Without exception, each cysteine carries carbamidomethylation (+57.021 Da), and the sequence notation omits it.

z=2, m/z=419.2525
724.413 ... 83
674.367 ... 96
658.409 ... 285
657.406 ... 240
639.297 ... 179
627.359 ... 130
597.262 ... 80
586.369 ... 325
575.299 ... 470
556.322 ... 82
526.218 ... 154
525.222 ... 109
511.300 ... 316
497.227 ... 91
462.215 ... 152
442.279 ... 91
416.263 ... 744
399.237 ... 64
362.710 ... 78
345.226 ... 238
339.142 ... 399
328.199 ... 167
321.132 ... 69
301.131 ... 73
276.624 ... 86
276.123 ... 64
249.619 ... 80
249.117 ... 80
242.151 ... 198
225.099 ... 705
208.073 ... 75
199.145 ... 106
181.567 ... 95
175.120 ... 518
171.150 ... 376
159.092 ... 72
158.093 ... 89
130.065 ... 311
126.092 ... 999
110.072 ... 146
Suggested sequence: IPANPVAR
Certainty: 99%
Modifications: none
Molecular formula: C37H64N12O10
Monoisotopic mass: 836.4868 Da
Share of listed intensity explained: 17%
Bonds covered: 6 of 7
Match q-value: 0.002
Taxon: Saccharomyces cerevisiae
Measured neutral mass: 836.490 Da
Order taken from the database: V6-A7
Fragment ions: 175.120 (y1), 345.226 (y3), 328.199 (y3-NH3), 627.359 (y6), 442.279 (y4), 158.093 (y1-NH3), 724.413 (y7), 556.322 (y5), 362.710 (y7 2+)

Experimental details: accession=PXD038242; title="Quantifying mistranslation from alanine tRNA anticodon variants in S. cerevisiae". The sample was prepared from Saccharomyces cerevisiae. Sample details: material: cells; medium: medium lacking leucine and uracil. enzyme=trypsin. These are HCD spectra acquired on Orbitrap Eclipse.